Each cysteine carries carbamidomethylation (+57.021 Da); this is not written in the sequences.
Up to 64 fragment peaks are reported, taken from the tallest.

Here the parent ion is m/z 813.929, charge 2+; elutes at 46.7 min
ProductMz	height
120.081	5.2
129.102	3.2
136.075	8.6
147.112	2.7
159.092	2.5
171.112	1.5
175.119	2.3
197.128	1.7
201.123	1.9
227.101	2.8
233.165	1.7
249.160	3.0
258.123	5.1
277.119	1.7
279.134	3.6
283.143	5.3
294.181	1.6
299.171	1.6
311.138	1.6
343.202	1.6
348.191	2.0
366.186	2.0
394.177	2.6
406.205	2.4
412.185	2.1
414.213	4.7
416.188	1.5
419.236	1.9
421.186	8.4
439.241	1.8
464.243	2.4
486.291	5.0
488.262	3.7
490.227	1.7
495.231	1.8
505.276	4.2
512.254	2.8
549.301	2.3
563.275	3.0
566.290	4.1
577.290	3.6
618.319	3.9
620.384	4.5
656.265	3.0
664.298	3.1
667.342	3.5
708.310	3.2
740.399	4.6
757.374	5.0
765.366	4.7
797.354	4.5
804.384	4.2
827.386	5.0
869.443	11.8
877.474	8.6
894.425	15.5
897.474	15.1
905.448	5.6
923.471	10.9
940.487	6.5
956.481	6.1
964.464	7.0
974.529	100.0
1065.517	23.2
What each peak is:
147.11: y1 +K
566.29: y6
667.34: y7 +T
877.47: y9 +PL
439.24: y9++
974.53: y10 +P
311.14: b2 +YF
412.19: b3 +T
129.10: y1-H2O
394.18: b3-H2O
283.14: a2
120.08: Imm-F
136.08: Imm-Y
Peptide call: YFTAGLPPLTFSAGGK 0.90
Molecular formula: C78H115N17O21; Explained intensity: 39%; Bonds covered: 7 of 15; Neutral mass: 1625.843 Da

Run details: Sample species: Polytomella sp. SAG 198.80. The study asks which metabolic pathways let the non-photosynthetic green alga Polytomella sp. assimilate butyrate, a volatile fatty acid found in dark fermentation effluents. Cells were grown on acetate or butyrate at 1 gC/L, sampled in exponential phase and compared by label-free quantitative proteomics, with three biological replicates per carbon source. Experimental condition: strain: SAG 198.80; material: cells; medium: HBP medium with butyrate (1 gC/L); time: exponential growth phase. Proteins were proteolysed with trypsin. MS instrument: Q Exactive HF.